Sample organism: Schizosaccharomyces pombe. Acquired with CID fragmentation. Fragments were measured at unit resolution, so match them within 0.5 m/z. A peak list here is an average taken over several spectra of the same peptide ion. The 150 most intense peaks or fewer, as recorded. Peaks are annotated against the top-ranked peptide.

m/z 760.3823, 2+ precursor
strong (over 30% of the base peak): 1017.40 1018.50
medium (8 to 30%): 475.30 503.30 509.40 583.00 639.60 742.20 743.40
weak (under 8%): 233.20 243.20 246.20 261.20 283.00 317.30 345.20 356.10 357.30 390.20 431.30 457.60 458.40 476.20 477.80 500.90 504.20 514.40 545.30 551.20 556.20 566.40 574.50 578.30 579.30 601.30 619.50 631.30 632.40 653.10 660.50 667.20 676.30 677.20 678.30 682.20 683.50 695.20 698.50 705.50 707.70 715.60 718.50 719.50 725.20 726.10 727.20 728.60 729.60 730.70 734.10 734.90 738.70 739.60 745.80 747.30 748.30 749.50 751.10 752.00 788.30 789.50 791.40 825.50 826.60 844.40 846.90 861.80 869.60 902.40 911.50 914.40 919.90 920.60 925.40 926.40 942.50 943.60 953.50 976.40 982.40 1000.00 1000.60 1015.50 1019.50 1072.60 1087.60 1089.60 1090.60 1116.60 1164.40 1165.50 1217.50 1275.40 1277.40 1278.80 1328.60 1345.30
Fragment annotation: [(431.30, "y3+ +QQR"), (578.30, "y4+ +M[Oxidation]"), (677.20, "y5+ +V"), (791.40, "y6+ +N"), (1017.40, "y8+ +PE"), (509.40, "y8++"), (583.00, "y9++ +F"), (639.60, "y10++ +L"), (243.20, "b2+ +LE"), (356.10, "b3+ +L"), (503.30, "b4+ +F"), (942.50, "b8+"), (1089.60, "b9+ +M[Oxidation]"), (902.40, "y7-H2O+"), (1000.60, "y8-NH3+"), (925.40, "b8-NH3+"), (475.30, "a4+"), (357.30, "b3+ isotope"), (504.20, "b4+ isotope"), (579.30, "y4+ isotope"), (678.30, "y5+ isotope"), (926.40, "b8-NH3+ isotope"), (943.60, "b8+ isotope"), (1018.50, "y8+ isotope"), (1090.60, "b9+ isotope")]
Proposed sequence: LELFPENVM[Oxidation]QQR, high
Matched intensity: 62%
Taxon: Schizosaccharomyces pombe